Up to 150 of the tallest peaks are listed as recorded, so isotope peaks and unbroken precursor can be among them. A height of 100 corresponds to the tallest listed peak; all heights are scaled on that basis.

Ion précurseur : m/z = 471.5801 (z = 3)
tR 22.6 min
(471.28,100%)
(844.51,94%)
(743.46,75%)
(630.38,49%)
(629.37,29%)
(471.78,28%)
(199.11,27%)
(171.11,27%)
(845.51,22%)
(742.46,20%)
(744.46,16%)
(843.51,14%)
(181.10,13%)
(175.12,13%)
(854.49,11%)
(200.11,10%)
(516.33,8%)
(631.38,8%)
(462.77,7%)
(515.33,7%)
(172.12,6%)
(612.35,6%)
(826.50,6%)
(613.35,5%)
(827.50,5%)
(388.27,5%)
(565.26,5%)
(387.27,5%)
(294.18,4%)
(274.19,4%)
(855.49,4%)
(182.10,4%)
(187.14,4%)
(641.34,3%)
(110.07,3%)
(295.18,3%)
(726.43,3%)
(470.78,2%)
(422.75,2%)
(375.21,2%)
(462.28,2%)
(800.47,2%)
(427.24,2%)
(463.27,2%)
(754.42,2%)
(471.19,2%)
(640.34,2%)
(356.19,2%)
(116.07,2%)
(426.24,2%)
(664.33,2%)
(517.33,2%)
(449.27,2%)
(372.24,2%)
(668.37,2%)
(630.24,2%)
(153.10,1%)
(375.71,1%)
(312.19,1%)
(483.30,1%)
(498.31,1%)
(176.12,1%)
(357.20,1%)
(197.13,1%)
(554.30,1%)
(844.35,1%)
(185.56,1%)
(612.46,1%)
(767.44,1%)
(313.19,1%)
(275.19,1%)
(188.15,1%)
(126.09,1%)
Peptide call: RGGLVEHVAGMMR
P(correct): 90%
Other possibilities: none found
Explained intensity: 5%
Bonds covered: 5 of 12
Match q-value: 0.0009
From protein: Metal dependent phosphohydrolase (Amuc_0847, B2UQE5)
Taxon: Akkermansia muciniphila
Measured neutral mass: 1411.718 Da
Order not shown by the fragments: R1-V5, A9-M12
Fragment assignments: 175.12 = y1, 612.35 = b6, 565.26 = y5, 110.07 = Imm-H, 375.21 = b7(2+), 664.33 = y6, 375.71 = b7(2+) 13C, 483.30 = b5, 176.12 = y1 13C
Another precursor seems to contribute: PTINQLVR (2+, m/z 470.78): 199.11 = b2, 274.19 = y2, 387.27 = y3, 426.24 = b4, 515.33 = y4, 629.37 = y5, 742.46 = y6, 843.51 = y7

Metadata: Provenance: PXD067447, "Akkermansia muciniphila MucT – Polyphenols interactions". The biological material was derived from Akkermansia muciniphila ATCC BAA-835. Sample details: strain: MucT (ATCC BAA-835); material: cells; medium: basal medium; treatment: vehicle control; time: 12 h. Enzyme: trypsin. Precursors were fragmented using HCD; instrument: Orbitrap Exploris 480.